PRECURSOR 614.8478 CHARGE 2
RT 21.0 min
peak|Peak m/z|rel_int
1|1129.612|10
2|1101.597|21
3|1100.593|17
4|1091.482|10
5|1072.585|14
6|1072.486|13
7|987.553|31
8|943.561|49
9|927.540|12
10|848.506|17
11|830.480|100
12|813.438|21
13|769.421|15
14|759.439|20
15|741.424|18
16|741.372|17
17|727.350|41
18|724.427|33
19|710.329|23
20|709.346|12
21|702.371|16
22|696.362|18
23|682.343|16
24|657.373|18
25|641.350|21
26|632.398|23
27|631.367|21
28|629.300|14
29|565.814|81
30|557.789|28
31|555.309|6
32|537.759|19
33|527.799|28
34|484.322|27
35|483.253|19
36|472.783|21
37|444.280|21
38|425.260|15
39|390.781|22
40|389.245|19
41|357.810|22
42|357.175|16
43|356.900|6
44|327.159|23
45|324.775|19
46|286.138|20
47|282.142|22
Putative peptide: VGEIAQELGKGK
Reliability: 99%
Modifications: none; Calculated mass: 1227.6823 Da; Mass error: -1.0 ppm; Share of listed intensity explained: 37%; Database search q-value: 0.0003; Protein: Tryptophan synthase beta chain (trpB, P12290)
Matched peaks: y8 = 830.480, y9 = 943.561, b7 = 727.350, y10-H2O²⁺ = 527.799, b7-NH3 = 710.329, y6 = 631.367, y8-NH3 = 813.438, b3 = 286.138, y7 = 759.439, y4 = 389.245, y7-H2O = 741.424, y10 = 1072.585, b7-H2O = 709.346, y11 = 1129.612

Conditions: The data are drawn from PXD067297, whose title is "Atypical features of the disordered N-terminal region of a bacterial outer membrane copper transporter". The biological material was derived from Caulobacter vibrioides NA1000. Sample details: strain: NA1000; medium: PYE. Protein cleavage by trypsin. The peptides were measured on timsTOF Pro.